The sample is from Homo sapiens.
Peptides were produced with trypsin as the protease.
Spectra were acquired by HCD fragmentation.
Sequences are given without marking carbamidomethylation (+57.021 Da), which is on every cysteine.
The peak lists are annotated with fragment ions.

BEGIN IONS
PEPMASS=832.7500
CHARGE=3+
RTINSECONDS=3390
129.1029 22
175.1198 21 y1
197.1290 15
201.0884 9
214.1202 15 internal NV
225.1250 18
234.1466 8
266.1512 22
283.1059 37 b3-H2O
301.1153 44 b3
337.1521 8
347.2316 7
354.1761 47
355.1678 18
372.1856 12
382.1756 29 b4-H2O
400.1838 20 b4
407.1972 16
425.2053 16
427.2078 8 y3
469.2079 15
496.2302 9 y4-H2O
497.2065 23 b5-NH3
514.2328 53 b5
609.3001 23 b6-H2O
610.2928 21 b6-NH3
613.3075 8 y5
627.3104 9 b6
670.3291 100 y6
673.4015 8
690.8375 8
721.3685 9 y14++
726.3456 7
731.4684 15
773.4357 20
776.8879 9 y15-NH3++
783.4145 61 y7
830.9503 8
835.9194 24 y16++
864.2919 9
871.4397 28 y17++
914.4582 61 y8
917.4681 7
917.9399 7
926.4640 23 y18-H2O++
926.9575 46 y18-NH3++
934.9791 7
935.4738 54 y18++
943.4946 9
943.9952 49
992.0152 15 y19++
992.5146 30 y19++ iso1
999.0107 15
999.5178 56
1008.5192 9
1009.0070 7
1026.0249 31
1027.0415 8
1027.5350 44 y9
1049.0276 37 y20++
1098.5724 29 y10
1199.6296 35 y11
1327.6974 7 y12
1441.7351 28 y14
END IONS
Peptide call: EGNVNIQATQGGQTALMLGVSHDR (confidence 0.99)
Elemental formula: C102H170N34O37S
Share of listed intensity explained: 65%
Bond coverage: 17 of 23
Source protein: KN motif and ankyrin repeat domain-containing protein 4 (KANK4, Q5T7N3)
Location: 885-908
Protein's organism: Homo sapiens
Observed mass: 2495.228 Da
Order taken from the database: E1-N3, T9-Q10, V20-S21, H22-D23